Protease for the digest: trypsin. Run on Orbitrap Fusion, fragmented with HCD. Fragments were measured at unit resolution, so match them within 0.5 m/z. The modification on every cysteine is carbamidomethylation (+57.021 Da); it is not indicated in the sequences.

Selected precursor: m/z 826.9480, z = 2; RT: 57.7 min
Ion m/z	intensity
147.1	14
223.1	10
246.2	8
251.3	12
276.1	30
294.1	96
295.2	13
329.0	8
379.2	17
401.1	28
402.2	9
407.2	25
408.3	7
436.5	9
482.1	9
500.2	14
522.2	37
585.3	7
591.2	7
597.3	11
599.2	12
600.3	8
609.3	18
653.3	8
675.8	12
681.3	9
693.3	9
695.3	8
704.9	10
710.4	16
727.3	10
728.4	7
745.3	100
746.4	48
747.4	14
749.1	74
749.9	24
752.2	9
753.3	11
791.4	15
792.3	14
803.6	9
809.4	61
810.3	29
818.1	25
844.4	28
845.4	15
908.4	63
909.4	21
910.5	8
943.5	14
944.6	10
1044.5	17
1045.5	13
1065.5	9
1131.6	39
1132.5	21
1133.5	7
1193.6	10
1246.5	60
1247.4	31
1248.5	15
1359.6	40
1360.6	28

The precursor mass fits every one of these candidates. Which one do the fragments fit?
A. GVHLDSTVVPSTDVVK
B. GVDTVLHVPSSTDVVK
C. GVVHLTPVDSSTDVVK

Option A: GVHLDSTVVPSTDVVK.

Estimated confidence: 99%
Peak annotations:
147.1: y(1)
246.2: y(2)
276.1: b(3)-18
294.1: b(3)
379.2: a(4)
407.2: b(4)
408.3: b(4) iso1
522.2: b(5)
591.2: b(6)-18
597.3: b(12)^2
609.3: b(6)
693.3: b(7)-17
727.3: y(7)-18
745.3: y(7)
746.4: y(7) iso1
749.1: y(14)^2
791.4: b(8)-18
809.4: b(8)
810.3: b(8) iso1
818.1: precursor-18^2
844.4: y(8)
845.4: y(8) iso1
908.4: b(9)
909.4: b(9) iso1
943.5: y(9)
944.6: y(9) iso1
1044.5: y(10)
1045.5: y(10) iso1
1131.6: y(11)
1132.5: y(11) iso1
1193.6: b(12)
1246.5: y(12)
1247.4: y(12) iso1
1359.6: y(13)
1360.6: y(13) iso1